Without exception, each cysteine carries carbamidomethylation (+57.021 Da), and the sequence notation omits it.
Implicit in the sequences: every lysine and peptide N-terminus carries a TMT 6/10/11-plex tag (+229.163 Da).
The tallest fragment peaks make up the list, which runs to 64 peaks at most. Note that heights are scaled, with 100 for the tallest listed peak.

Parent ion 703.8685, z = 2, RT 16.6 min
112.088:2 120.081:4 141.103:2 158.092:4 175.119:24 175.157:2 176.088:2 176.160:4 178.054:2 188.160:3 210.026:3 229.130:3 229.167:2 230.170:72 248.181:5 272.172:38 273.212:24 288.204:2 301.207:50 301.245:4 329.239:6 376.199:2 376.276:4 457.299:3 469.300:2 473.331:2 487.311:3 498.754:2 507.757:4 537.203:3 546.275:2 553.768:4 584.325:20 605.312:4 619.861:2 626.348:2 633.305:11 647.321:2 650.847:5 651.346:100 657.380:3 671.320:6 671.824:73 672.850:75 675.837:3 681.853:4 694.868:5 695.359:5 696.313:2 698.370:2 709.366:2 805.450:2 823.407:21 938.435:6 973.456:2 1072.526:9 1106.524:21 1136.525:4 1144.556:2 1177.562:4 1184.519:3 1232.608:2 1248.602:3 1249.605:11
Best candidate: APAN[Deamidated]NTNTFAR
Assignment confidence: firm
Molecular formula: C57[13C]4H96N17[15N]O20; Calculated monoisotopic mass: 1405.7153 Da; Error: +5.1 ppm; Explained intensity: 39%; Observed mass: 1405.722 Da; Residues the ladder does not order: P2-A3, T6-A10
Interpreted peaks:
112.088 2 immonium R-NH3
120.081 4 immonium F
141.103 2 none
158.092 4 y1-NH3
175.119 24 y1
175.157 2 none
176.088 2 none
176.160 4 none
178.054 2 none
188.160 3 none
210.026 3 none
229.130 3 y2-NH3
229.167 2 none
230.170 72 intact tag
248.181 5 none
272.172 38 none
273.212 24 a1
288.204 2 none
301.207 50 b1
301.245 4 none
329.239 6 none
376.199 2 y3-NH3
376.276 4 none
457.299 3 none
469.300 2 b3
473.331 2 none
487.311 3 none
498.754 2 none
507.757 4 none
537.203 3 none
546.275 2 none
553.768 4 y10(2+)
584.325 20 b4
605.312 4 none
619.861 2 none
626.348 2 none
633.305 11 none
647.321 2 none
650.847 5 none
651.346 100 none
657.380 3 none
671.320 6 none
671.824 73 none
672.850 75 none
675.837 3 none
681.853 4 none
694.868 5 precursor-H2O(2+)
695.359 5 precursor-NH3(2+)
696.313 2 none
698.370 2 b5
709.366 2 y6
805.450 2 none
823.407 21 y7
938.435 6 y8
973.456 2 none
1072.526 9 none
1106.524 21 y10
1136.525 4 none
1144.556 2 b9-NH3
1177.562 4 none
1184.519 3 none
1232.608 2 b10
1248.602 3 none
1249.605 11 none

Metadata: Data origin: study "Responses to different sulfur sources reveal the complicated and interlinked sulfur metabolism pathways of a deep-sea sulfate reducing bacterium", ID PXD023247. Derived from Oceanidesulfovibrio marinus. Proteins were cut into peptides with trypsin. Run on Q Exactive Plus, fragmented with HCD.